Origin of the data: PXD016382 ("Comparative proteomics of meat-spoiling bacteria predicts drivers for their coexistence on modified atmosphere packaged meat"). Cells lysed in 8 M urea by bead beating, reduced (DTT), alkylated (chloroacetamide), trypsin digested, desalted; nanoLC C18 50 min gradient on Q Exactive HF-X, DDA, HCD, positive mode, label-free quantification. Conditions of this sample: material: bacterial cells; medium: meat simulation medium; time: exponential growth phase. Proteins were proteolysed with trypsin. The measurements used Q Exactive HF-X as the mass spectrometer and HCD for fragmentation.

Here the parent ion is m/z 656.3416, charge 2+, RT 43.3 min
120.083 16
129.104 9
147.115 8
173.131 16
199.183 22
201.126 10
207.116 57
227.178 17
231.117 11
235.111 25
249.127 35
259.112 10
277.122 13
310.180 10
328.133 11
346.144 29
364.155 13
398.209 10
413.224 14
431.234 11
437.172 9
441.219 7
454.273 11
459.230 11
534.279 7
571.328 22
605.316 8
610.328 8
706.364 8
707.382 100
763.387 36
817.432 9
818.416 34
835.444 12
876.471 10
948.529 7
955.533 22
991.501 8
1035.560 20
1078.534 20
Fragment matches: 147.115 [y(1)], 310.180 [y(2)], 610.328 [y(6)], 707.382 [y(7)], 835.444 [y(8)], 948.529 [y(9)], 1035.560 [y(10)], 277.122 [b(2)], 364.155 [b(3)], 129.104 [y(1)-H2O], 817.432 [y(8)-H2O], 818.416 [y(8)-NH3], 259.112 [b(2)-H2O], 346.144 [b(3)-H2O], 459.230 [b(4)-H2O], 249.127 [a(2)], 173.131 [int. SI-CO], 201.126 [int. SI], 398.209 [int. PSGGV], 120.083 [imm F]
Candidate: EFSIQPSGGVYK, 99%
Mods: none
Theoretical neutral mass: 1310.6507 Da
Mass error: +13.7 ppm
Share of listed intensity explained: 53%
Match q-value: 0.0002
Protein's organism: Carnobacterium maltaromaticum
Likely interfering peptide: SFSDLGTAANMAK (2+, m/z 656.82): 235.111 [b(2)], 437.172 [b(4)], 534.279 [y(5)], 605.316 [y(6)], 706.364 [y(7)], 763.387 [y(8)], 876.471 [y(9)], 991.501 [y(10)], 1078.534 [y(11)]